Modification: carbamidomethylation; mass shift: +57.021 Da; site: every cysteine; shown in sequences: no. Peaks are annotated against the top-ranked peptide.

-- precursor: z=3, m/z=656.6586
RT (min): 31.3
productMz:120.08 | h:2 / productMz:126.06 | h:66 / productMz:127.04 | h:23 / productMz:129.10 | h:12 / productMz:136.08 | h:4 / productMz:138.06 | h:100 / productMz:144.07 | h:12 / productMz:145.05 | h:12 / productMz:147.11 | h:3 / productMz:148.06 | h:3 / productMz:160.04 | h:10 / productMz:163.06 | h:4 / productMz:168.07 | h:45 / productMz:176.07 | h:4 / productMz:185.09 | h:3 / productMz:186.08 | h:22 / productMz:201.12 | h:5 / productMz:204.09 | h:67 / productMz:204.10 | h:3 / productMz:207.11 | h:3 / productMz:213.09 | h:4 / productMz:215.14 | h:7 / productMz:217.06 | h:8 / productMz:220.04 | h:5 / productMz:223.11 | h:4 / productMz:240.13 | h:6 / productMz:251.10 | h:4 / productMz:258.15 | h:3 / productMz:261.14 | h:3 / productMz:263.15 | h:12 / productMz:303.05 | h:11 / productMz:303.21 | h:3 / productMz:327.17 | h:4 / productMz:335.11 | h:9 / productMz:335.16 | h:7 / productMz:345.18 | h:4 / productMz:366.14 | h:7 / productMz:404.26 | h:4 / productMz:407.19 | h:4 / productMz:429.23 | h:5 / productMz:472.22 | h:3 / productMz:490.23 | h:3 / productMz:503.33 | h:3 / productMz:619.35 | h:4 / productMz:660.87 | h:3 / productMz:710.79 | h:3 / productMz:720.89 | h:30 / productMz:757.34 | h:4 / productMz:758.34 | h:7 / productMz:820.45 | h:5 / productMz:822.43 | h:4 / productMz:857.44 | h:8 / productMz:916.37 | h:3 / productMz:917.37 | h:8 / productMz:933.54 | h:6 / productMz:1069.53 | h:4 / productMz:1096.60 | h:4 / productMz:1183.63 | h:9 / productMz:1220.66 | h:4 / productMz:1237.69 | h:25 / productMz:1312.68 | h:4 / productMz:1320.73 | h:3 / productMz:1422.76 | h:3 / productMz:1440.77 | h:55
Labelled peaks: 147.11 = y1 +K | 303.21 = y2 +R | 404.26 = y3 +T | 503.33 = y4 +V | 258.15 = b3 +GSL | 345.18 = b4 +S | 129.10 = y1-H2O | 240.13 = b3-H2O | 327.17 = b4-H2O | 490.23 = b5-H2O | 138.06 = HexNAc fragment | 144.07 = HexNAc fragment | 168.07 = HexNAc-2H2O | 186.08 = HexNAc-H2O | 204.09 = HexNAc | 366.14 = HexHexNAc | 619.35 = Y0++ | 720.89 = Y1++ | 822.43 = Y2++ | 1237.69 = Y0 | 1440.77 = Y1 | 201.12 = internal-SL | 223.11 = internal-SY-CO | 251.10 = internal-SY | 136.08 = immonium Y
Leading candidate: GSLSYLN[Glycan:HexNAc2Hex2]VTRK
How sure: highly likely
Elemental formula: C82H138N18O37
Calculated mass: 1966.9470 Da
Explained intensity: 60%
Bond coverage: 6 of 10
Precursor neutral mass: 1966.954 Da
Order not fixed by the main ion series: G1-L3, Y5-N7

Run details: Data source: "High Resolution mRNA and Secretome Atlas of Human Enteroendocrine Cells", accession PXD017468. Sample from Homo sapiens. The sample: material: organoid conditioned medium; treatment: forskolin; dose: 10 µM; time: 24 h secretion after 5 days differentiation; extract: 10 kDa filtrate, endogenous peptides. The sample was digested using trypsin. Fragmentation was carried out by HCD, with Q Exactive HF as the instrument.